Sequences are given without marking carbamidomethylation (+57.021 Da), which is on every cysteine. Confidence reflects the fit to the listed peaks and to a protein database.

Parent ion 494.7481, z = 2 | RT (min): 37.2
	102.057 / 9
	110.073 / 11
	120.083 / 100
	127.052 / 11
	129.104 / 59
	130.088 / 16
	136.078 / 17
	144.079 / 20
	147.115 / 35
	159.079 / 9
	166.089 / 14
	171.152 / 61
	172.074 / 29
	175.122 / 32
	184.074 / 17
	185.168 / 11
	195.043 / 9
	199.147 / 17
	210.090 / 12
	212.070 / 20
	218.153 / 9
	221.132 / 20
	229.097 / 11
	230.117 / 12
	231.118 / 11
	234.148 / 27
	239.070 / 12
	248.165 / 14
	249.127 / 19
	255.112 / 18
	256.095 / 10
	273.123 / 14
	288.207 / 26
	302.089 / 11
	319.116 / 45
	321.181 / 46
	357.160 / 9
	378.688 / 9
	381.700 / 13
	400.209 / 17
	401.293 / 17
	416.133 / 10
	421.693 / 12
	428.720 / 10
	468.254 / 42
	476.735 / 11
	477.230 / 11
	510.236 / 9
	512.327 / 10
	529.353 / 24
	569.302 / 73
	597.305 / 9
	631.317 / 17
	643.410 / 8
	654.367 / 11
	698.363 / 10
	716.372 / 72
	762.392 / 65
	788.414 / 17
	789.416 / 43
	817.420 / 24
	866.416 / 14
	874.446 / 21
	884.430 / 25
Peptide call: NGTFTFSSK - very strong
Modified residues: none; Formula: C44H65N11O15; Calculated monoisotopic mass: 987.4662 Da; Mass error: +15.7 ppm; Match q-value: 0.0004; Observed mass: 987.482 Da; Order not shown by the fragments: none
Ion assignments: 120.08: immonium F, 129.10: y1-H2O, 130.09: y1-NH3, 144.08: a2, 147.12: y1, 159.08: int(GT), 172.07: b2, 221.13: int(TF-CO), 231.12: int(TF-H2O), 234.15: y2, 249.13: int(TF), 255.11: b3-H2O, 256.10: b3-NH3, 273.12: b3, 321.18: y3, 400.21: y7-H2O^2, 428.72: y8-H2O^2, 468.25: y4, 569.30: y5, 698.36: y6-H2O, 716.37: y6, 817.42: y7, 874.45: y8

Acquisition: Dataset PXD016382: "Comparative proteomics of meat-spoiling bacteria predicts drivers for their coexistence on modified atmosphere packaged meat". Recorded for this sample: material: bacterial cells; medium: meat simulation medium; time: exponential growth phase. enzyme=trypsin. Fragmentation was carried out by HCD, with Q Exactive HF-X as the instrument.